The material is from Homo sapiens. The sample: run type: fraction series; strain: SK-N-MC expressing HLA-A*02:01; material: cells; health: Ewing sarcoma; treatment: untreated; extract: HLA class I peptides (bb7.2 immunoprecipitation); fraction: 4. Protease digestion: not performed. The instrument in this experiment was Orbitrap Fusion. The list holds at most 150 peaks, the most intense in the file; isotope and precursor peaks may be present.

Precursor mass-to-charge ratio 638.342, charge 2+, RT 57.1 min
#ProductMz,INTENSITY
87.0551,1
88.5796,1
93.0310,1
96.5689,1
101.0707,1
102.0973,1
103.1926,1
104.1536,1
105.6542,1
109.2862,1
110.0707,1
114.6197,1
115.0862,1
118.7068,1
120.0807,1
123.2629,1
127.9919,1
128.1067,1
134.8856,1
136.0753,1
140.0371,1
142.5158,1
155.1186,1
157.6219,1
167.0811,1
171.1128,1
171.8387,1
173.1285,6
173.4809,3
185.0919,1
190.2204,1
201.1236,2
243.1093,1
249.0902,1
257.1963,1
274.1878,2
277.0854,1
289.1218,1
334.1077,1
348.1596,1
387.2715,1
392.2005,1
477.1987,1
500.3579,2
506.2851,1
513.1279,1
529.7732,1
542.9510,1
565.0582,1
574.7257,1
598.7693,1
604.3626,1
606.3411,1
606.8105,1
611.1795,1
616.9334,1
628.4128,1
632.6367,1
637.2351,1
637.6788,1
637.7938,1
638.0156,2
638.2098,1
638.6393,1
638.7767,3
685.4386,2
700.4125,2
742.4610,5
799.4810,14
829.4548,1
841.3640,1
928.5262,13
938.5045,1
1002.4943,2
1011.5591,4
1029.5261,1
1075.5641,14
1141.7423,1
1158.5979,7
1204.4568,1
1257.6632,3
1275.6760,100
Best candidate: SIM[+15.9949]EGGGQILRV, probability 0.99
Theoretical neutral mass: 1274.6653 Da | Share of listed intensity explained: 80% | Backbone bonds with an ion: 10 of 11 | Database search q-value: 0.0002 | Organism: Homo sapiens | Precursor neutral mass: 1274.669 Da
Ion assignments:
- Imm-Q, 101.0707
- a2, 173.1285
- b2, 201.1236
- internal GGQ, 243.1093
- y2, 274.1878
- internal M[+15.9949]EG, 334.1077
- b3, 348.1596
- y3, 387.2715
- b4, 477.1987
- y4, 500.3579
- y10-17^2, 529.7732
- p-64^2, 606.3411
- y5, 628.4128
- y6, 685.4386
- y7, 742.4610
- y8, 799.4810
- y9, 928.5262
- b10, 1002.4943
- y10-64, 1011.5591
- y10, 1075.5641
- b11, 1158.5979
- p, 1275.6760